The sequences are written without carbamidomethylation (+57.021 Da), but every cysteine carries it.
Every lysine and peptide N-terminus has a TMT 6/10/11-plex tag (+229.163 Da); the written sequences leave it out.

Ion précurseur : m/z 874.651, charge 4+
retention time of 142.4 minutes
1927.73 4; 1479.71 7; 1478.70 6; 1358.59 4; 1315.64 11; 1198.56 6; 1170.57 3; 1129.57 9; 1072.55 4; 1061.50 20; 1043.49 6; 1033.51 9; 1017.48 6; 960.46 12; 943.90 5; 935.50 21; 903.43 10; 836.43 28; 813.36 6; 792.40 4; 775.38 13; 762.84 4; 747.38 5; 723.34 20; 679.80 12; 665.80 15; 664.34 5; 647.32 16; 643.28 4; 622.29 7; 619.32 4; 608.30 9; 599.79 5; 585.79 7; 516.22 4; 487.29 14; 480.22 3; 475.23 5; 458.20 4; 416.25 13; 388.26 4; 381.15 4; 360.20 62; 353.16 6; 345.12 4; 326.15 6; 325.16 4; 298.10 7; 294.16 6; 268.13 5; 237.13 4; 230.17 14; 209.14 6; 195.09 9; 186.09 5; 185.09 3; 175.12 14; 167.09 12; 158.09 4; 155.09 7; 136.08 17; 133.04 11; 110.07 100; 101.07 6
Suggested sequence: WACQQGTHCPSTCTLYGEGHVITFDGQR
Posterior probability: 99%
Elemental formula: C146[13C]4H224N43[15N]O47S3 | Monoisotopic mass: 3494.5757 Da | Matched intensity: 87% | Bond coverage: 20 of 27 | Species: Homo sapiens | Neutral mass: 3494.575 Da | Residues whose order the peaks leave open: P10-L15, G17-E18, G26-Q27
Fragment assignments:
1927.73 4 = ?; 1479.71 7 = y13 isotope; 1478.70 6 = y13; 1358.59 4 = b9; 1315.64 11 = y12; 1198.56 6 = b8; 1170.57 3 = a8; 1129.57 9 = y10; 1072.55 4 = y9; 1061.50 20 = b7; 1043.49 6 = b7-H2O; 1033.51 9 = a7; 1017.48 6 = ?; 960.46 12 = b6; 943.90 5 = b14-H2O++; 935.50 21 = y8; 903.43 10 = b5; 836.43 28 = y7; 813.36 6 = b12-H2O++; 792.40 4 = ?; 775.38 13 = b4; 762.84 4 = b11-H2O++; 747.38 5 = a4; 723.34 20 = y6; 679.80 12 = b9++; 665.80 15 = ?; 664.34 5 = ?; 647.32 16 = b3; 643.28 4 = ?; 622.29 7 = y5; 619.32 4 = a3; 608.30 9 = ?; 599.79 5 = b8++; 585.79 7 = ?; 516.22 4 = ?; 487.29 14 = b2; 480.22 3 = ?; 475.23 5 = y4; 458.20 4 = y4-NH3; 416.25 13 = b1; 388.26 4 = a1; 381.15 4 = internal GEGH; 360.20 62 = y3; 353.16 6 = ?; 345.12 4 = internal CPS; 326.15 6 = ?; 325.16 4 = ?; 298.10 7 = internal HC; 294.16 6 = internal GHV; 268.13 5 = ?; 237.13 4 = internal HV; 230.17 14 = tag ion; 209.14 6 = internal HV-CO; 195.09 9 = internal GH; 186.09 5 = internal QG; 185.09 3 = internal PS; 175.12 14 = y1; 167.09 12 = internal GH-CO; 158.09 4 = y1-NH3; 155.09 7 = ?; 136.08 17 = imm. Y; 133.04 11 = imm. C(cam); 110.07 100 = imm. H; 101.07 6 = imm. Q

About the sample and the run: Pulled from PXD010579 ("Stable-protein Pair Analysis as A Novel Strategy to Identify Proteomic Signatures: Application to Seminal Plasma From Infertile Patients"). Species of origin: Homo sapiens. Sample details: material: seminal plasma. Enzyme used for proteolysis: trypsin. Which instrument and fragmentation? LTQ Orbitrap Velos and HCD.